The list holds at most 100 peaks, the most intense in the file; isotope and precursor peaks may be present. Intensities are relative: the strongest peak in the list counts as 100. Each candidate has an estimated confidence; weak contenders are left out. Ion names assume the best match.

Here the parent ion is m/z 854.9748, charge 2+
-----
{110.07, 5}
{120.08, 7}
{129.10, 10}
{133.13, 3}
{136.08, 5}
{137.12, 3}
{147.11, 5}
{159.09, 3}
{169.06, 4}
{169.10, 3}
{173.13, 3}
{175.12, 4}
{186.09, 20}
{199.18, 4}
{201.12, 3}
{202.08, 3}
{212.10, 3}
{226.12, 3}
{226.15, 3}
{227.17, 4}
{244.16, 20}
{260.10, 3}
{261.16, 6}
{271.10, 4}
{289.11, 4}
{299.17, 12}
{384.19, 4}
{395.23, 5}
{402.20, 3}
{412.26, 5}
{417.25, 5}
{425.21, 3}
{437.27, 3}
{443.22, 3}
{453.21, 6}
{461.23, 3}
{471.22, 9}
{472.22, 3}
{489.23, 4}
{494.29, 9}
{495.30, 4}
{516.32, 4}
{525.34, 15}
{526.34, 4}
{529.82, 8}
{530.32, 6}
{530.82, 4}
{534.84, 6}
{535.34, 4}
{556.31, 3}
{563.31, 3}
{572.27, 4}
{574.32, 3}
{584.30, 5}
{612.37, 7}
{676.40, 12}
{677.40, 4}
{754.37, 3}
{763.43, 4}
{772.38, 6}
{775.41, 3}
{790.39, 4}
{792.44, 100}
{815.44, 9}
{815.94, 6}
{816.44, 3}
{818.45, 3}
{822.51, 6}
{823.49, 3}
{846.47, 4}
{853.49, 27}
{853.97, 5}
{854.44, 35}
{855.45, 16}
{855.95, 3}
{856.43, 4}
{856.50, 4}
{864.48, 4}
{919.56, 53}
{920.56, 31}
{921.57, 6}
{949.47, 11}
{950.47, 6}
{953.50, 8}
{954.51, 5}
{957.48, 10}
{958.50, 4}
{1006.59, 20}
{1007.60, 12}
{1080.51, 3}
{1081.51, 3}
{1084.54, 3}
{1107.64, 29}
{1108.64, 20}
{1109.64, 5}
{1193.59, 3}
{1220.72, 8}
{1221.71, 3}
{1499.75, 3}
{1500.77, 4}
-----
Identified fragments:
y1	147.11
y2	244.16
y5	525.34
y6	612.37
y8	822.51
y9	919.56
y10	1006.59
y11	1107.64
y12	1220.72
b2	201.12
b5	402.20
b6	489.23
b9	790.39
y1-H2O	129.10
y2-H2O	226.15
b5-H2O	384.19
b6-H2O	471.22
b7-H2O	584.30
b9-H2O	772.38
a2	173.13
a6	461.23
p-NH3 2+	846.47
internal SGG	202.08
internal SSGG	289.11
internal SPPL	395.23
internal PPLSPA	563.31
b6-H2O isotope	472.22
y5 isotope	526.34
y9 isotope	920.56
y9 2nd isotope	921.57
y10 isotope	1007.60
y11 isotope	1108.64
y11 2nd isotope	1109.64
Proposed sequence: LSSGGSITSPPLSPALPK
Estimated probability: 99%
Mods: none
Chemical formula: C76H129N19O25
Precursor error: -3.3 ppm
Bond coverage: 11 of 17
Taxon: Homo sapiens
Observed mass: 1707.935 Da
Order taken from the database: L1-S2, S3-G5, P11-L12, P14-L16

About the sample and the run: Biological source: Homo sapiens. Experimental condition: material: cultured cells; method: SILAC triplex (light, medium, heavy), Q Exactive HCD DDA; mixed cell types: embryonic stem cells, embryonic stem cell-derived MSC, bone marrow-derived MSC; extract: nuclear protein fraction; fraction: 12. How were the ions fragmented? By HCD.